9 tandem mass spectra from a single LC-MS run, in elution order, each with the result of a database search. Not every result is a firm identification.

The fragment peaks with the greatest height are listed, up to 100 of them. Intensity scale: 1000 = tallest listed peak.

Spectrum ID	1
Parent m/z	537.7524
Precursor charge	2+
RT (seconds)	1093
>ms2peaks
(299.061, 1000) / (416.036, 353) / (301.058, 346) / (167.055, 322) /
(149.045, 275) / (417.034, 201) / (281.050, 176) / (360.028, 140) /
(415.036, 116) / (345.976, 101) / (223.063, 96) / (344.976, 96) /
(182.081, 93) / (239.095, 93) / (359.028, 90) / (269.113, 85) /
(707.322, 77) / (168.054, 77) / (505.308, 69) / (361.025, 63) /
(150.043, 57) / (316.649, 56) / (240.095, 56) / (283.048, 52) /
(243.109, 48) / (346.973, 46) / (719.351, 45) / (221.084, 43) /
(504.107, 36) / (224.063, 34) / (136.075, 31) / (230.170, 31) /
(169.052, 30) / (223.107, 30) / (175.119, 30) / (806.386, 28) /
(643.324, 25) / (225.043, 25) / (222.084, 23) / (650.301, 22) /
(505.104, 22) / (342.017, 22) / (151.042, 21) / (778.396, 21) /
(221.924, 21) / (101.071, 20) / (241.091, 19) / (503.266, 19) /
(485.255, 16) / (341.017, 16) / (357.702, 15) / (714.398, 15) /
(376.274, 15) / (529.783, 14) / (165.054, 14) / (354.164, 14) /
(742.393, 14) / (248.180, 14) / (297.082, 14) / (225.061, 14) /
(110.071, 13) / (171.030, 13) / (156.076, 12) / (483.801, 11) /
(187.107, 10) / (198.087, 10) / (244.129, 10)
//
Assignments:
  182.081 y1
  269.113 y2
  707.322 b5
  136.075 imm. Y
  230.170 tag ion
  806.386 b6
  643.324 b5-64
  650.301 b4
  778.396 a6
  503.266 b3
  485.255 b3-18
  742.393 b6-64
Rank 1: (+229.16)-DASM(+15.99)GVSY (likely)

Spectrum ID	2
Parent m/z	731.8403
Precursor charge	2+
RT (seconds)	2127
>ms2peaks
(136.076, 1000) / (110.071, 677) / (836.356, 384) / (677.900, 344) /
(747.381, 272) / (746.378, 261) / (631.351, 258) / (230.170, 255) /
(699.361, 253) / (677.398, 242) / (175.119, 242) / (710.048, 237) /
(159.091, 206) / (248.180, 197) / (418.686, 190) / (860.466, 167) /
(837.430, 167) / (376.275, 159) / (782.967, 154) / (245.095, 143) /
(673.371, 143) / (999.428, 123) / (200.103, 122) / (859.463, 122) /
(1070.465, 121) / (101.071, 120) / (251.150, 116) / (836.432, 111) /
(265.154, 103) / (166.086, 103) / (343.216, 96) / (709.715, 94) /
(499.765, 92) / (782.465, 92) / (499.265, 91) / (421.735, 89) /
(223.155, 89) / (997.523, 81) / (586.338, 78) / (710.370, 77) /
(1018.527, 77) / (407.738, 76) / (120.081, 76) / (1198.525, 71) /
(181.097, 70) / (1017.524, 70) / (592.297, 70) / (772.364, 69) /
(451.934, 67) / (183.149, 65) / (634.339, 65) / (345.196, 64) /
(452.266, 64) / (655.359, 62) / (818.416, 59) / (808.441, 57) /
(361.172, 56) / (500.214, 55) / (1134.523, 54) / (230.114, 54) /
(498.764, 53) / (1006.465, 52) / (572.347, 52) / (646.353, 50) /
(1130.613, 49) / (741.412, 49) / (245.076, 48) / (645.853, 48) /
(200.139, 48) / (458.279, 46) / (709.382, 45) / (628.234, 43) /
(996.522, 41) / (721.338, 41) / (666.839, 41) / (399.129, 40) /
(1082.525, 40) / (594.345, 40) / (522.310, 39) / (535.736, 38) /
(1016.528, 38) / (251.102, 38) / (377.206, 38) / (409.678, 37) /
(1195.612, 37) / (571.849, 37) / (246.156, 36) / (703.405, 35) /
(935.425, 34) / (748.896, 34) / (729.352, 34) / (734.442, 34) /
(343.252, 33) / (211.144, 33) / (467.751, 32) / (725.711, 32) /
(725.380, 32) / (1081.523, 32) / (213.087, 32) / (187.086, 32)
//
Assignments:
  136.076 imm. Y
  230.170 tag ion
  999.428 b6
  1070.465 b7
  101.071 imm. Q
  265.154 y2
  166.086 y1
  120.081 imm. F
  1198.525 b8
  592.297 b3
  772.364 b5-64
  1134.523 b8-64
  1006.465 b7-64
  721.338 b4
  377.206 b1
  935.425 b6-64
Rank 1: (+229.16)-M(+15.99)SQEDYAQVF (probable) / (+229.16)-M(+15.99)QSEDYAQVF (unlikely)

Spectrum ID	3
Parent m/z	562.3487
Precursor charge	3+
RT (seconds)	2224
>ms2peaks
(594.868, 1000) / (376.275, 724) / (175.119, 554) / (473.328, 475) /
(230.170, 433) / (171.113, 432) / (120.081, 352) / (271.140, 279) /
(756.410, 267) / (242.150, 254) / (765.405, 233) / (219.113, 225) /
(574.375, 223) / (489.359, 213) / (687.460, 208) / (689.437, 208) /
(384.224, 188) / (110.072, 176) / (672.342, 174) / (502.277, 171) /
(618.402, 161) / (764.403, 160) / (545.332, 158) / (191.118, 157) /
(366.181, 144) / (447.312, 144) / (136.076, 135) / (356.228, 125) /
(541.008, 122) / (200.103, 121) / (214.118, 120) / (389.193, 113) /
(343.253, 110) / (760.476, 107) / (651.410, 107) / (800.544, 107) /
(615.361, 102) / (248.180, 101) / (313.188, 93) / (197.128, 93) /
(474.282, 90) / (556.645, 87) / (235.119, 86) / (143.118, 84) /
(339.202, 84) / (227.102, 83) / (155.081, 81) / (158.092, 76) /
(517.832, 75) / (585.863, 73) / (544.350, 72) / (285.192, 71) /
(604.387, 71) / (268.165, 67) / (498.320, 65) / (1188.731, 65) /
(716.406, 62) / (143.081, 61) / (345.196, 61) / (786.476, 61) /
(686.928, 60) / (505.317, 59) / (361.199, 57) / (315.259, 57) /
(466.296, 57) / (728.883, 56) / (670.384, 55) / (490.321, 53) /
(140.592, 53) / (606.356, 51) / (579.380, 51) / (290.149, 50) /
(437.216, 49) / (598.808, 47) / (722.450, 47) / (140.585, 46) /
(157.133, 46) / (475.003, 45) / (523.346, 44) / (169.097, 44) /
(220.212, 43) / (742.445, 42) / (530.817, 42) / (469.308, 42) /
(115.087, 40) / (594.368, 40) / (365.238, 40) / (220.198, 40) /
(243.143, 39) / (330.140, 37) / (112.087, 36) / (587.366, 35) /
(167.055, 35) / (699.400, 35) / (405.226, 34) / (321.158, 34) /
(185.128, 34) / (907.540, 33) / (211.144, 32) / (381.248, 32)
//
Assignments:
  594.868 y9^2
  376.275 y1
  473.328 y2
  230.170 tag ion
  171.113 b2
  271.140 internal-GAAA
  242.150 b3
  574.375 y3
  687.460 y4
  384.224 b5
  110.072 imm. H
  502.277 internal-PGPHL
  356.228 a5
  200.103 internal-GAA
  214.118 internal-AAA
  389.193 internal-PGPH
  651.410 y10^2
  800.544 y5
  615.361 internal-PGPHLL
  313.188 b4
  143.118 a2
  339.202 internal-AIPG
  517.832 y7^2
  585.863 y9-18^2
  285.192 a4
  268.165 internal-IPG
  1188.731 y9
  786.476 y14^2
  686.928 y11^2
  722.450 y12^2
  469.308 y6^2
  405.226 internal-GPHL
Rank 1: LGAAAIPGPHLLTPK(+229.16) (confident)

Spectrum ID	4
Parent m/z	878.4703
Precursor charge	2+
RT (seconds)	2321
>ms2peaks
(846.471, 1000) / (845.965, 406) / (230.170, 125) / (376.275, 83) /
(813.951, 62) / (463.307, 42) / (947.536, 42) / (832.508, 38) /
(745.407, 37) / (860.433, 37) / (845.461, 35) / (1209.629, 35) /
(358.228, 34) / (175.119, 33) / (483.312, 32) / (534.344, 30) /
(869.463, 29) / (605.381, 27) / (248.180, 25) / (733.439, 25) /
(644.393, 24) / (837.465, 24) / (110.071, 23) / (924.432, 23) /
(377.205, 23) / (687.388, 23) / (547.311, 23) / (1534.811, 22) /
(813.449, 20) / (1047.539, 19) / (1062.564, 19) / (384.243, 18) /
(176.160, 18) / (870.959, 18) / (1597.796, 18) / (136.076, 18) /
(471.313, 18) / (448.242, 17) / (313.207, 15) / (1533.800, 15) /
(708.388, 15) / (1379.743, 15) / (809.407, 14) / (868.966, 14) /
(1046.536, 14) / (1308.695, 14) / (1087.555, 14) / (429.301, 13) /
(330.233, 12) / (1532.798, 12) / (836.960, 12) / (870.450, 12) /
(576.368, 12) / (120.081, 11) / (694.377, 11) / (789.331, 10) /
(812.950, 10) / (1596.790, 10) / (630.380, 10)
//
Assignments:
  846.471 parent-64^2
  230.170 tag ion
  376.275 y1
  463.307 y2
  947.536 y7
  832.508 y6
  745.407 b5-64
  860.433 b6-64
  1209.629 y9
  483.312 b3-64
  534.344 y3
  869.463 parent-18^2
  605.381 y4
  733.439 y5
  924.432 b6
  377.205 b1
  547.311 b3
  1062.564 y8
  384.243 b2-64
  448.242 b2
  1379.743 y11
  809.407 b5
  1308.695 y10
  1087.555 b8-64
  120.081 imm. F
  694.377 b4
  630.380 b4-64
Rank 1: (+229.16)-M(+15.99)AVFDDVQAASK(+229.16) (confident)

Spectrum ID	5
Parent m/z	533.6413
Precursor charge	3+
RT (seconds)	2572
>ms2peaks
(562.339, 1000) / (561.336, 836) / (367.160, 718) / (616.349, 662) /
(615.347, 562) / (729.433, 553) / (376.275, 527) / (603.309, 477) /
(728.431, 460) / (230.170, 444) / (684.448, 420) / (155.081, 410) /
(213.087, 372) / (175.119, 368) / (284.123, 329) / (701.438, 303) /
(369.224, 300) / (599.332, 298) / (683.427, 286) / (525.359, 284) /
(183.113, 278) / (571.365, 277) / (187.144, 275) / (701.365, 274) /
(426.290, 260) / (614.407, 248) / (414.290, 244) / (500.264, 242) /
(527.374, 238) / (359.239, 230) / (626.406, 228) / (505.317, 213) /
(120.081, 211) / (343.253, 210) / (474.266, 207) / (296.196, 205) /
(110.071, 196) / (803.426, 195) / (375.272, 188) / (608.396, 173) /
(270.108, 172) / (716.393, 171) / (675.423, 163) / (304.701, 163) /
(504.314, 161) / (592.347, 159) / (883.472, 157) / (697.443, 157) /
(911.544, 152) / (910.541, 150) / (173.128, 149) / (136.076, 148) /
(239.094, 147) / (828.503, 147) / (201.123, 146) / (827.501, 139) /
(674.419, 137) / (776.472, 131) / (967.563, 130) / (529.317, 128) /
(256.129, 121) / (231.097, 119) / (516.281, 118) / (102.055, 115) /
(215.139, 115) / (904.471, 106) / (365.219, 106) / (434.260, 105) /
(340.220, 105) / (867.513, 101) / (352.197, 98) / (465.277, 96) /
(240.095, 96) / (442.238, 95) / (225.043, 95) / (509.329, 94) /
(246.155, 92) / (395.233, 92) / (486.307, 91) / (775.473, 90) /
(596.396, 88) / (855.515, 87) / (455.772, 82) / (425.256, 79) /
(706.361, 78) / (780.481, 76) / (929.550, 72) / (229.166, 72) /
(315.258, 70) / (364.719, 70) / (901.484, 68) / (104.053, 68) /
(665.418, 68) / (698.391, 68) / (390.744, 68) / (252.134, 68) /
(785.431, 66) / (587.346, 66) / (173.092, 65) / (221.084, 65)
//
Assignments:
  230.170 tag ion
  175.119 y1
  369.224 y3
  599.332 y5
  701.365 b5
  414.290 b2
  500.264 y4
  343.253 b1
  883.472 b7-18
  529.317 b3
  352.197 y3-17
  315.258 a1
  901.484 b7
  104.053 imm. M
  785.431 y7
Rank 1: (+229.16)-LAN(+0.98)GDLSVVMPPR (likely)

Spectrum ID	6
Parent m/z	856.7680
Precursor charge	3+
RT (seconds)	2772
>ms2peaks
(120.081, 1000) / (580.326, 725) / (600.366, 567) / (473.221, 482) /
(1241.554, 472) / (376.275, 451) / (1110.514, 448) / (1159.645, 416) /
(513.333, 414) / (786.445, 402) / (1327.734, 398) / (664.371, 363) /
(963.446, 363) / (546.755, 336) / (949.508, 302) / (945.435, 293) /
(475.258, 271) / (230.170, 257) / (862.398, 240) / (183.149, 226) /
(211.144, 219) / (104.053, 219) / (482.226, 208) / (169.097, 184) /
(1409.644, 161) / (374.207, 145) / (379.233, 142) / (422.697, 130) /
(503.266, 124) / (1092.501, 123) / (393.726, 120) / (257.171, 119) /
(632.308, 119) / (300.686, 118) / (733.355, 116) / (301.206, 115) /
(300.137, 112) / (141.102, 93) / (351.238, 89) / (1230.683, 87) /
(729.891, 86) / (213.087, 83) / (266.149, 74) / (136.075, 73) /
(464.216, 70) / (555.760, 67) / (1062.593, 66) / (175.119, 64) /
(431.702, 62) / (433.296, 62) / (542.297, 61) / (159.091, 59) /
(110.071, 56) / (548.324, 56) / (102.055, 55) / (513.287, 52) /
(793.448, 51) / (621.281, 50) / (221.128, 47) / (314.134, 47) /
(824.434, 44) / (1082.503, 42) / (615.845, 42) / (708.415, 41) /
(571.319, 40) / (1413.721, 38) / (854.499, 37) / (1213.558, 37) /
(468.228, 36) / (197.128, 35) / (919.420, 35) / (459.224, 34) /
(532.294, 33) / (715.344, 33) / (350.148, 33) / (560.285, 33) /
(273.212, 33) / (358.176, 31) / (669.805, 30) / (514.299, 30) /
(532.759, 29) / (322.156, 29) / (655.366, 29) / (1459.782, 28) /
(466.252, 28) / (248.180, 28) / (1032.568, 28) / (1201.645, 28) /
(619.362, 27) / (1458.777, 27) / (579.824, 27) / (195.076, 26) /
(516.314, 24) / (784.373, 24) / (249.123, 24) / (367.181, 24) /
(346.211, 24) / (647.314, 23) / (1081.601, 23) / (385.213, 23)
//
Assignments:
  120.081 imm. F
  580.326 y7^2
  600.366 y3
  1241.554 b9
  376.275 y1
  1110.514 b8
  1159.645 y7
  513.333 y2
  786.445 y4
  1327.734 y9
  664.371 y9^2
  963.446 b7
  949.508 y5
  945.435 b7-18
  475.258 y5^2
  230.170 tag ion
  862.398 b6
  183.149 internal-PI-28
  211.144 internal-PI
  104.053 imm. M
  169.097 internal-PA
  1409.644 b11
  374.207 internal-PIY
  379.233 internal-PAPI
  503.266 b3
  1092.501 b8-18
  393.726 y4^2
  257.171 y2^2
  632.308 b4
  300.686 y3^2
  733.355 b5
  301.206 b1
  300.137 internal-MPA
  141.102 internal-PA-28
  1230.683 y8
  729.891 y10^2
  266.149 internal-PAP
  136.075 imm. Y
  1062.593 y6
  542.297 internal-PAPIY
  159.091 imm. W
  110.071 imm. H
  102.055 imm. E
  221.128 internal-TF-28
  615.845 y8^2
  571.319 y7-18^2
  1213.558 a9
  715.344 b5-18
  350.148 internal-YW
  560.285 internal-PIYW
  273.212 a1
  322.156 internal-YW-28
  655.366 y9-18^2
  1459.782 y10 iso1
  466.252 y5-18^2
  1458.777 y10
  784.373 internal-PIYWSH
  249.123 internal-TF
  647.314 internal-PIYWS
  385.213 y4-17^2
Rank 1: (+229.16)-ASDETETFMPAPIYWSHK(+229.16) (confident)

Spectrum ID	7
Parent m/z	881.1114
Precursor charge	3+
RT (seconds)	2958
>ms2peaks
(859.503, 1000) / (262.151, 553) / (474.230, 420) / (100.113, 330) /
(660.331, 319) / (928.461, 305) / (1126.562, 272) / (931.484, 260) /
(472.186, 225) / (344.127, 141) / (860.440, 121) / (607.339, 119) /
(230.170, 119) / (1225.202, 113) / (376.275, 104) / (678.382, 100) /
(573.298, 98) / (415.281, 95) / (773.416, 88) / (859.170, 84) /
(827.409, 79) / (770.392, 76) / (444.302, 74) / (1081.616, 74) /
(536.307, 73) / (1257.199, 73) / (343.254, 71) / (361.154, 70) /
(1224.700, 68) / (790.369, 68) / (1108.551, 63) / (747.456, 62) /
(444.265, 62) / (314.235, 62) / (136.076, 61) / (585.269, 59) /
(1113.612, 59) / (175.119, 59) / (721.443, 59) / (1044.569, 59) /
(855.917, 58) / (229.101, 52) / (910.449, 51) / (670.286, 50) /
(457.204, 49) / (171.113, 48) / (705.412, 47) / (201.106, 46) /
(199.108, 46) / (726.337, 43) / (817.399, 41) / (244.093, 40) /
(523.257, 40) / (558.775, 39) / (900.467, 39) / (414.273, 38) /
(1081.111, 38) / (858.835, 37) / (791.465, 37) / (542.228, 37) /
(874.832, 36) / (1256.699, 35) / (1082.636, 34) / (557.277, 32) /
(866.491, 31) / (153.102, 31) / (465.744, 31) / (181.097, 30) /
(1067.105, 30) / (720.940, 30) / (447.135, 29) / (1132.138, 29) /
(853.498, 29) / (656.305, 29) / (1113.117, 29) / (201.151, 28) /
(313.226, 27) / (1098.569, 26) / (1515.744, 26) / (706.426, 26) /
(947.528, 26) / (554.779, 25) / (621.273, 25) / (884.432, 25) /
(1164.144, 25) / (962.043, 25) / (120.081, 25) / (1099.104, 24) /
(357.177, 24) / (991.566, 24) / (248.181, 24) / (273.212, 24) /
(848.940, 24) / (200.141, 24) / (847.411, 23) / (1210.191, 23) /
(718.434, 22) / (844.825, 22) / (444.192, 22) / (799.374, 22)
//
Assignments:
  262.151 y2
  474.230 y4
  660.331 y6
  928.461 b6
  1126.562 b8
  931.484 y9
  472.186 internal-PMN(+0.98)Q
  344.127 internal-PMN(+0.98)
  860.440 y8
  230.170 tag ion
  573.298 y5
  773.416 y7
  827.409 b5
  770.392 b4
  1108.551 b8-18
  444.265 b2
  136.076 imm. Y
  585.269 internal-PMN(+0.98)QL
  175.119 y1
  1044.569 y10
  910.449 b6-18
  670.286 internal-PTPMN(+0.98)Q
  457.204 y4-17
  900.467 a6
  542.228 internal-PTPMN(+0.98)
  656.305 internal-PMN(+0.98)QLA
  1098.569 a8
  1515.744 y14
  357.177 internal-N(+0.98)QL
Rank 1: (+229.16)-VDYYGTPTPMN(+0.98)QLASISVPDSR (possible) / (+229.16)-VDYYGTPTPMNQ(+0.98)LASISVPDSR (unlikely) / (+229.16)-VDYYGTPTPMNQLASISVPDSR at M+1 (unlikely)

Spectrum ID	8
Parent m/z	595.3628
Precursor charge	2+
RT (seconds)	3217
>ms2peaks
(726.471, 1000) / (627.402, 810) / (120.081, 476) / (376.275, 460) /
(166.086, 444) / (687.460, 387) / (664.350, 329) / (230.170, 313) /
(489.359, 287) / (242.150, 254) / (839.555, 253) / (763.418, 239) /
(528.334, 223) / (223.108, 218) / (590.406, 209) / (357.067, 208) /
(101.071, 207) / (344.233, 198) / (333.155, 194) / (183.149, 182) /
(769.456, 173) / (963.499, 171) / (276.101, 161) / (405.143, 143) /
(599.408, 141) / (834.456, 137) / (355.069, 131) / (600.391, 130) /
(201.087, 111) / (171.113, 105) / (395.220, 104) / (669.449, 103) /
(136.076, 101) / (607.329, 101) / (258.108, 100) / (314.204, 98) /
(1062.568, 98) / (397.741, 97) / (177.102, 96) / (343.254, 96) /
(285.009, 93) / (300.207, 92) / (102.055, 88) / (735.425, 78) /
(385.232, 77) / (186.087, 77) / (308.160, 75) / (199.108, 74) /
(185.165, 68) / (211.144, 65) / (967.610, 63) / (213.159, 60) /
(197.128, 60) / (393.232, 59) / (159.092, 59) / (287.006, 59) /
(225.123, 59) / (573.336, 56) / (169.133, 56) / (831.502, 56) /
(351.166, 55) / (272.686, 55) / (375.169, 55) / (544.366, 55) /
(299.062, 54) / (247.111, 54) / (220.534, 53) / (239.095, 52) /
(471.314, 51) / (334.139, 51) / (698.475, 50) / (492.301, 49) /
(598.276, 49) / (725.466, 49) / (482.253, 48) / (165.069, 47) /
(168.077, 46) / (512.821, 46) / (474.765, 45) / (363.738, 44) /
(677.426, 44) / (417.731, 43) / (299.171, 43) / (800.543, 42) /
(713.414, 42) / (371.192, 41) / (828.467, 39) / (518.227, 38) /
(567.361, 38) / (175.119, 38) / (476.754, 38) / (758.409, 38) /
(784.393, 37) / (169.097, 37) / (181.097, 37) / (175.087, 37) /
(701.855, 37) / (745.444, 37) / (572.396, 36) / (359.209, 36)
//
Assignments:
  726.471 b5
  627.402 b4
  120.081 imm. F
  166.086 y1
  230.170 tag ion
  839.555 b6
  528.334 b3
  223.108 y2
  101.071 imm. Q
  333.155 y3-18
  599.408 a4
  343.254 b1
  967.610 b7
  351.166 y3
  471.314 b2
  334.139 y3-17
  698.475 a5
  299.171 internal-LQG
Rank 1: (+229.16)-LQGVVLQGF (confident)

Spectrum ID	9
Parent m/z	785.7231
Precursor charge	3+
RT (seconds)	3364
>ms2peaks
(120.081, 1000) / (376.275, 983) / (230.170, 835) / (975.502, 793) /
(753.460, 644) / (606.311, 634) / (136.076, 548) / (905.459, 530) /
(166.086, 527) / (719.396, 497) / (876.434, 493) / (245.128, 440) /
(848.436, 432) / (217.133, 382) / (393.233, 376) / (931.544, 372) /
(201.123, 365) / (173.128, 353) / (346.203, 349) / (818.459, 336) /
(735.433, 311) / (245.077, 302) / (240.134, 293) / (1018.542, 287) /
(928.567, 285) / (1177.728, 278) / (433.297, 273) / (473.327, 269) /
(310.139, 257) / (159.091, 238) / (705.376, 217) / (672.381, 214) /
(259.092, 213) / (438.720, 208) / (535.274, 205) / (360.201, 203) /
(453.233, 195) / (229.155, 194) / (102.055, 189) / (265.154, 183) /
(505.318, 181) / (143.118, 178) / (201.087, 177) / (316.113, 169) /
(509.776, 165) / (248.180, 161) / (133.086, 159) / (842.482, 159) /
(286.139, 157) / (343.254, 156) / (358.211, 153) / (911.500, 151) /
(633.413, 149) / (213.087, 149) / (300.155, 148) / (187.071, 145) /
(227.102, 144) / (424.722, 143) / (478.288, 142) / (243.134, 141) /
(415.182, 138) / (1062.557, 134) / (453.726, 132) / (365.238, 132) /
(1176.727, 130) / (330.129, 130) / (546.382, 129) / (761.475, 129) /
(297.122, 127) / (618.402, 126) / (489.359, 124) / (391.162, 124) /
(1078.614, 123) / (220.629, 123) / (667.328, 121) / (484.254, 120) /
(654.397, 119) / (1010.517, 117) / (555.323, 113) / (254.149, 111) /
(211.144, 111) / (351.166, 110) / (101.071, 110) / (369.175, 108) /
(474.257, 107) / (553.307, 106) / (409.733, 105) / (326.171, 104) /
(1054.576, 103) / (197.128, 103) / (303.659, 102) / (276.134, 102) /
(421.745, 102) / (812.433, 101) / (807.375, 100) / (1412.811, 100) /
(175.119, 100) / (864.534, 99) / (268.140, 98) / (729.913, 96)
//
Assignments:
  120.081 imm. F
  230.170 tag ion
  606.311 b4
  905.459 b7
  166.086 y1
  719.396 b5
  848.436 b6
  1018.542 b8
  535.274 b3
  102.055 imm. E
  265.154 y2
Rank 1: (+229.16)-TGM(+15.99)AIEGIDEAEELEGVTVF (probable)

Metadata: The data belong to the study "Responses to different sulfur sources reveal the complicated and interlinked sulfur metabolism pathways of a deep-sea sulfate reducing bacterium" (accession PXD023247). The sample was sourced from Oceanidesulfovibrio marinus. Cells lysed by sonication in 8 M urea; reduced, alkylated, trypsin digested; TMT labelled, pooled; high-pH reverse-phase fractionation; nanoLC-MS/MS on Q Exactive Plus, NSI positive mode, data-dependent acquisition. The sample: run type: fraction series; strain: CS1; material: cells. The peptides come from proteins digested with trypsin. Fragmentation: HCD; instrument: Q Exactive Plus.